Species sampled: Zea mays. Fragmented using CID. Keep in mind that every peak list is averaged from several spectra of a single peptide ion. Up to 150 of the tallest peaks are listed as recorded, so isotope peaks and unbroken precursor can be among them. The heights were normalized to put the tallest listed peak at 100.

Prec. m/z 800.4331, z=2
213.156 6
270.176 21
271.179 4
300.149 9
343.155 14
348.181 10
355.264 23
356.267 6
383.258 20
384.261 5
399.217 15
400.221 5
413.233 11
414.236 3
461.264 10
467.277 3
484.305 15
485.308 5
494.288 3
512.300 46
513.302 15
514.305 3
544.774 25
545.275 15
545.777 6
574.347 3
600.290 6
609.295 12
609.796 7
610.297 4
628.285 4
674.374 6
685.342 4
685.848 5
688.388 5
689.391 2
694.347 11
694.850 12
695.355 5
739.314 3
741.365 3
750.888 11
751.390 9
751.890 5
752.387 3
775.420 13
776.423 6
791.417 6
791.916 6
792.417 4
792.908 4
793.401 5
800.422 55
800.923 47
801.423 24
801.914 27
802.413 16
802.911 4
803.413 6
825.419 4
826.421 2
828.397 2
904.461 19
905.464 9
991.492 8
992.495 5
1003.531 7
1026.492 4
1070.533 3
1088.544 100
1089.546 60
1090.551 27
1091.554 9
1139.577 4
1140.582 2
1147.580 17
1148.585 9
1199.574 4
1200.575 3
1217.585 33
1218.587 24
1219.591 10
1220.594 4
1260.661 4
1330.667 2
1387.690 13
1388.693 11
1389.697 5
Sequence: VIGIEPSESNILSGGK (99%)
Molecular formula: C69H118N18O25
Bond coverage: 12 of 15
Fragment annotation: 348.18 (y4), 461.26 (y5), 574.35 (y6), 688.39 (y7), 775.42 (y8), 904.46 (y9), 991.49 (y10), 1088.54 (y11), 544.77 (y11++), 1217.59 (y12), 609.30 (y12++), 1330.67 (y13), 1387.69 (y14), 694.35 (y14++), 750.89 (y15++), 213.16 (b2), 270.18 (b3), 383.26 (b4), 512.30 (b5), 825.42 (b8), 1026.49 (b10), 1139.58 (b11), 1070.53 (y11-H2O), 1199.57 (y12-H2O), 600.29 (y12-H2O++), 685.34 (y14-H2O++), 494.29 (b5-H2O), 355.26 (a4), 484.31 (a5), 791.42 (precursor-H2O++), 800.42 (precursor++), 300.15 (internal GIE), 413.23 (internal IGIE), 628.29 (internal PSESNI), 271.18 (b3 isotope), 356.27 (a4 isotope), 384.26 (b4 isotope), 414.24 (internal IGIE isotope), 485.31 (a5 isotope), 513.30 (b5 isotope), 514.31 (b5 2nd isotope), 545.28 (y11++ isotope), 545.78 (y11++ 2nd isotope), 609.80 (y12++ isotope), 610.30 (y12++ 2nd isotope), 685.85 (y14-H2O++ isotope), 689.39 (y7 isotope), 694.85 (y14++ isotope), 695.36 (y14++ 2nd isotope), 751.39 (y15++ isotope), 751.89 (y15++ 2nd isotope), 752.39 (y15++ 3rd isotope), 776.42 (y8 isotope), 791.92 (precursor-H2O++ isotope), 792.42 (precursor-H2O++ 2nd isotope), 792.91 (precursor-H2O++ 3rd isotope), 800.92 (precursor++ isotope), 801.42 (precursor++ 2nd isotope), 801.91 (precursor++ 3rd isotope), 826.42 (b8 isotope), 905.46 (y9 isotope), 992.50 (y10 isotope), 1089.55 (y11 isotope), 1090.55 (y11 2nd isotope), 1091.55 (y11 3rd isotope), 1140.58 (b11 isotope), 1200.58 (y12-H2O isotope), 1218.59 (y12 isotope), 1219.59 (y12 2nd isotope), 1220.59 (y12 3rd isotope), 1388.69 (y14 isotope), 1389.70 (y14 2nd isotope)